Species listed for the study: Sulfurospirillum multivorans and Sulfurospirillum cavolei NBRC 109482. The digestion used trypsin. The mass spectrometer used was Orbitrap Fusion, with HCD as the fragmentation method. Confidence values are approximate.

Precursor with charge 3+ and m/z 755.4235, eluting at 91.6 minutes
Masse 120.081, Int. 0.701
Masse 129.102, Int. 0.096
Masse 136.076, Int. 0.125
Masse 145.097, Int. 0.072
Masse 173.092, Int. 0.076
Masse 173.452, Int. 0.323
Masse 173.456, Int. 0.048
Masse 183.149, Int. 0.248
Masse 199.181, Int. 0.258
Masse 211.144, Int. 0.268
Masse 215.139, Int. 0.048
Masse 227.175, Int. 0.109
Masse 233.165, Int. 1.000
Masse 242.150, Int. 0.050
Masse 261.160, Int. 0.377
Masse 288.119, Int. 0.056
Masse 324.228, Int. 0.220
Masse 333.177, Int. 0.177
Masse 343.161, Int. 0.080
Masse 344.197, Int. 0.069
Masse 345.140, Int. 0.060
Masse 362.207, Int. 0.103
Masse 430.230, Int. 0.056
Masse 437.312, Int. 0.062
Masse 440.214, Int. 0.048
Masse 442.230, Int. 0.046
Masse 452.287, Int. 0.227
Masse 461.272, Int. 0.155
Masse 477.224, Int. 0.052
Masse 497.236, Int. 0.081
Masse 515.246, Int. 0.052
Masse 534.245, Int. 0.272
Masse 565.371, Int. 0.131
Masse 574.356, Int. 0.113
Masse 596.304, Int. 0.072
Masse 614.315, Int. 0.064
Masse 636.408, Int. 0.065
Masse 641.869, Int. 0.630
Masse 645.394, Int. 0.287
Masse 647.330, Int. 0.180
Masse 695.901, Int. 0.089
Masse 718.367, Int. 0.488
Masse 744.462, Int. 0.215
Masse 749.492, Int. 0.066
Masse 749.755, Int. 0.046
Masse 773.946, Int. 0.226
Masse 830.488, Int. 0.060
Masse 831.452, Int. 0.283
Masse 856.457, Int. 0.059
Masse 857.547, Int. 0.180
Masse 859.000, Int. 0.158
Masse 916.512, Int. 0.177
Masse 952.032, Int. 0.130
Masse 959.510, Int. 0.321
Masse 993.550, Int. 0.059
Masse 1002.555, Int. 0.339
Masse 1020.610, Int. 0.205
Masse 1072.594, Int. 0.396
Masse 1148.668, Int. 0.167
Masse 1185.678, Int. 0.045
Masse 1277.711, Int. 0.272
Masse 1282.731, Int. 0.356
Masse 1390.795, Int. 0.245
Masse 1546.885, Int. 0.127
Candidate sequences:
1. FLTADGLGVLEQYLVALKGEK	0.99
Mods: none
Monoisotopic mass: 2263.2464 Da
Precursor mass error: +1.0 ppm
Share of listed intensity explained: 53%
Backbone bonds with an ion: 16 of 20
Protein: Glutamate--tRNA ligase (gltX2, A0AA86E0Z8)
Species: Sulfurospirillum multivorans
Precursor neutral mass: 2263.249 Da
Order not fixed by the main ion series: F1-L2, G8-V9, G19-K21
Peak labels:
Masse 120.081, Int. 0.701 Imm-F
Masse 129.102, Int. 0.096 y1-18
Masse 136.076, Int. 0.125 Imm-Y
Masse 145.097, Int. 0.072 internal TA-28
Masse 173.092, Int. 0.076 internal TA
Masse 173.452, Int. 0.323 none
Masse 173.456, Int. 0.048 none
Masse 183.149, Int. 0.248 none
Masse 199.181, Int. 0.258 none
Masse 211.144, Int. 0.268 none
Masse 215.139, Int. 0.048 internal LT
Masse 227.175, Int. 0.109 none
Masse 233.165, Int. 1.000 a2
Masse 242.150, Int. 0.050 none
Masse 261.160, Int. 0.377 b2
Masse 288.119, Int. 0.056 internal TAD
Masse 324.228, Int. 0.220 none
Masse 333.177, Int. 0.177 y3
Masse 343.161, Int. 0.080 internal DGLG
Masse 344.197, Int. 0.069 b3-18
Masse 345.140, Int. 0.060 internal TADG
Masse 362.207, Int. 0.103 b3
Masse 430.230, Int. 0.056 none
Masse 437.312, Int. 0.062 none
Masse 440.214, Int. 0.048 none
Masse 442.230, Int. 0.046 none
Masse 452.287, Int. 0.227 none
Masse 461.272, Int. 0.155 y4
Masse 477.224, Int. 0.052 none
Masse 497.236, Int. 0.081 none
Masse 515.246, Int. 0.052 none
Masse 534.245, Int. 0.272 none
Masse 565.371, Int. 0.131 none
Masse 574.356, Int. 0.113 y5
Masse 596.304, Int. 0.072 none
Masse 614.315, Int. 0.064 none
Masse 636.408, Int. 0.065 none
Masse 641.869, Int. 0.630 none
Masse 645.394, Int. 0.287 y6
Masse 647.330, Int. 0.180 none
Masse 695.901, Int. 0.089 y12(2+)
Masse 718.367, Int. 0.488 none
Masse 744.462, Int. 0.215 y7
Masse 749.492, Int. 0.066 none
Masse 749.755, Int. 0.046 prec-17(3+)
Masse 773.946, Int. 0.226 y14(2+)
Masse 830.488, Int. 0.060 y15(2+)
Masse 831.452, Int. 0.283 none
Masse 856.457, Int. 0.059 b9-18
Masse 857.547, Int. 0.180 y8
Masse 859.000, Int. 0.158 y16(2+)
Masse 916.512, Int. 0.177 y17(2+)
Masse 952.032, Int. 0.130 y18(2+)
Masse 959.510, Int. 0.321 none
Masse 993.550, Int. 0.059 y19-18(2+)
Masse 1002.555, Int. 0.339 y19(2+)
Masse 1020.610, Int. 0.205 y9
Masse 1072.594, Int. 0.396 none
Masse 1148.668, Int. 0.167 y10
Masse 1185.678, Int. 0.045 none
Masse 1277.711, Int. 0.272 y11
Masse 1282.731, Int. 0.356 none
Masse 1390.795, Int. 0.245 y12
Masse 1546.885, Int. 0.127 y14
Probable second peptide in the scan: IIPILQIALGNMGR (2+), giving 227.175 is b2, 324.228 is b3, 437.312 is b4, 477.224 is y4, 534.245 is y5, 647.330 is y6, 718.367 is y7, 831.452 is y8, 959.510 is y9, 1072.594 is y10, 1185.678 is y11, 1282.731 is y12